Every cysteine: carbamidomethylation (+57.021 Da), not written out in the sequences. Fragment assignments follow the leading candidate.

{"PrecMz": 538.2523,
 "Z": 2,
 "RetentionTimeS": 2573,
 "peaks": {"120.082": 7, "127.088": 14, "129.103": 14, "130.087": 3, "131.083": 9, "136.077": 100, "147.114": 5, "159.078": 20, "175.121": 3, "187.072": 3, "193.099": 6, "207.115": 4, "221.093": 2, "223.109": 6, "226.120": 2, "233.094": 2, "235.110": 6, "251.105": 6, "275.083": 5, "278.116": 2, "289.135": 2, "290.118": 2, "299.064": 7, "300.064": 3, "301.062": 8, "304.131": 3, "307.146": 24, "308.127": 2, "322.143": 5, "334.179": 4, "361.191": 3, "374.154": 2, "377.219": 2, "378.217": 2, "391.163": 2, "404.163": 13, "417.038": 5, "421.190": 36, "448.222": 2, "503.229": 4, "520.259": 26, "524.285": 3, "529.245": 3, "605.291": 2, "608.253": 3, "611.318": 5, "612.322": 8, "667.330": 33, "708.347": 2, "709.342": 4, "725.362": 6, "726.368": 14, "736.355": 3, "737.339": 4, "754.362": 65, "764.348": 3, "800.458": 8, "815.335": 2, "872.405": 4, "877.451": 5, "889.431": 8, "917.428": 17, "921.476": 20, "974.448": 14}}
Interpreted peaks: 147.114 [y1 +K] | 307.146 [y2 +C] | 421.190 [y3 +N] | 520.259 [y4 +V] | 667.330 [y5 +F] | 754.362 [y6 +S] | 917.428 [y7 +Y] | 974.448 [y8 +G] | 159.078 [b2 +TG] | 322.143 [b3 +Y] | 129.103 [y1-H2O] | 130.087 [y1-NH3] | 289.135 [y2-H2O] | 290.118 [y2-NH3] | 404.163 [y3-NH3] | 503.229 [y4-NH3] | 736.355 [y6-H2O] | 737.339 [y6-NH3] | 304.131 [b3-H2O] | 391.163 [b4-H2O] | 131.083 [a2] | 529.245 [precursor-H2O^2+] | 193.099 [int(GY-CO)] | 207.115 [int(SF-CO)] | 221.093 [int(GY)] | 223.109 [int(YS-CO)] | 233.094 [int(YS-H2O)] | 235.110 [int(SF)] | 251.105 [int(YS)] | 275.083 [int(NC)] | 308.127 [int(GYS)] | 334.179 [int(SFV)] | 361.191 [int(FVN)] | 374.154 [int(VNC)] | 448.222 [int(SFVN)] | 120.082 [imm F] | 136.077 [imm Y]
Putative peptide: TGYSFVNCK
ID confidence: confident
Elemental formula: C47H70N12O15S | Calculated monoisotopic mass: 1074.4804 Da | Backbone bonds with an ion: 8 of 8 | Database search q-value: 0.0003 | Species: Homo sapiens | Residues whose order the peaks leave open: none

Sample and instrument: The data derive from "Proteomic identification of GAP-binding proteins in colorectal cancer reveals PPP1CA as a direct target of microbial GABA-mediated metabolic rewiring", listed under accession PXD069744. Species of origin: Homo sapiens. Peptides were produced with trypsin as the protease. Data were collected with HCD fragmentation on Orbitrap Fusion Lumos.